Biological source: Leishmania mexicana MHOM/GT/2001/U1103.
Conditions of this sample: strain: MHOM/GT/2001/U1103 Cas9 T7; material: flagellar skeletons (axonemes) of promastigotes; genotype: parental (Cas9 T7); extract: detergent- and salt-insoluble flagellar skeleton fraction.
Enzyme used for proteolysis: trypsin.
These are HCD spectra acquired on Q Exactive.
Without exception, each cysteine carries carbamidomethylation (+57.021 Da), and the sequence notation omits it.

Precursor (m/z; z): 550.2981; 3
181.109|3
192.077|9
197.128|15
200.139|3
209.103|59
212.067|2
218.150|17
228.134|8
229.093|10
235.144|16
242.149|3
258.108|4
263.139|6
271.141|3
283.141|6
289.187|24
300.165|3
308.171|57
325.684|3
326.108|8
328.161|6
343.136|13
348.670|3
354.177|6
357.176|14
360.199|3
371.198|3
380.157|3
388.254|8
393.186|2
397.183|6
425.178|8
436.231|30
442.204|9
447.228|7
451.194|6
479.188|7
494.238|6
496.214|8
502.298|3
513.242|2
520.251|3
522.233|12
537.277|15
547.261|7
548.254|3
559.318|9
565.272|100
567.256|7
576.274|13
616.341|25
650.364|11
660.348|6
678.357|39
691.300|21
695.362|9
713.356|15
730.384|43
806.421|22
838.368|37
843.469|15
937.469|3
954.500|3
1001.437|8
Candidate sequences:
1. AHVQEIQINGGNVAAK	99%
Modifications: none
Elemental formula: C70H117N23O23
Calculated mass: 1647.8693 Da
Precursor mass error: +1.9 ppm
Bond coverage: 13 of 15
Labelled peaks:
- 565.272: b5
- 209.103: b2
- 308.171: b3
- 730.384: y8
- 678.357: b6
- 436.231: b4
- 616.341: y7
- 289.187: y3
- 806.421: b7
- 218.150: y2
- 843.469: y9
- 713.356: y8-NH3
- 537.277: b10-NH3^2
- 357.176: int. VQE
- 343.136: int. NGGN
- 650.364: a6
- 229.093: int. NGG
- 559.318: y6
- 388.254: y4
- 228.134: int. VQ
- 547.261: b5-H2O
- 494.238: int. HVQE
- 328.161: int. GGNV
- 283.141: b5^2
- 660.348: b6-H2O
- 258.108: int. QE
- 181.109: a2
- 242.149: int. IQ
- 200.139: y2-H2O
- 502.298: y5
- 954.500: y10-NH3
- 271.141: int. GNV